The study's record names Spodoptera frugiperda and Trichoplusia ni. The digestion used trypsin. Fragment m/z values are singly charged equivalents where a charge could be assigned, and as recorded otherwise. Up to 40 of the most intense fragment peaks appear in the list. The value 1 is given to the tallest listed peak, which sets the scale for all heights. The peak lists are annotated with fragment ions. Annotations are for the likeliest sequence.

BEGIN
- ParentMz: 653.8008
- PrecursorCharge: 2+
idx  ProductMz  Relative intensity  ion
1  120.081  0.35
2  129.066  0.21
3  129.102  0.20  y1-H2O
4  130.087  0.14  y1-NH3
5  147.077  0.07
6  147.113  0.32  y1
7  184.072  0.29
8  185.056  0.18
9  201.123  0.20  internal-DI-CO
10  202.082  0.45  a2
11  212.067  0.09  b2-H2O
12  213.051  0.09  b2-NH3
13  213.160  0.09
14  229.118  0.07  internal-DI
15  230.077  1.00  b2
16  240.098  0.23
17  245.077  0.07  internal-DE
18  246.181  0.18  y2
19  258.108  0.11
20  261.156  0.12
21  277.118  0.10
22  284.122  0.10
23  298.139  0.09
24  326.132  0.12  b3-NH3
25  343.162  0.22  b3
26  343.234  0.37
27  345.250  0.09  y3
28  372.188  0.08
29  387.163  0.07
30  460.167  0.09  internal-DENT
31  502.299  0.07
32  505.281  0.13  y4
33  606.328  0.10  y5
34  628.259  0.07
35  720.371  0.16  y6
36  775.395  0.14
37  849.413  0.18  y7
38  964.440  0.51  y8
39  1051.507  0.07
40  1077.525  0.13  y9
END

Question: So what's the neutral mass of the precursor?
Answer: A neutral mass of 1305.587 Da follows from (m/z − 1.00728) × 2.

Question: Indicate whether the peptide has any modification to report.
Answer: Yes, as follows: carbamidomethylation on C8.

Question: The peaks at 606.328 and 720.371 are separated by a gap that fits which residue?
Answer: Difference 114.043, in line with asparagine (N) (residue mass 114.043).

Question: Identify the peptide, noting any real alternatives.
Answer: NDIDENTC(cam)VVK [very strong, 99%]

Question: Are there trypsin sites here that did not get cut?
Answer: No site was missed.

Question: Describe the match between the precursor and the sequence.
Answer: The m/z calculates to 653.8008, so the error is 0.0 ppm.

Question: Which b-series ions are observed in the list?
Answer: b2 and b3.

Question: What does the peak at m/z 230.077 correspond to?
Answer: m/z 230.077 is identified as b2, representing the first 2 residues (ND), charge 1+.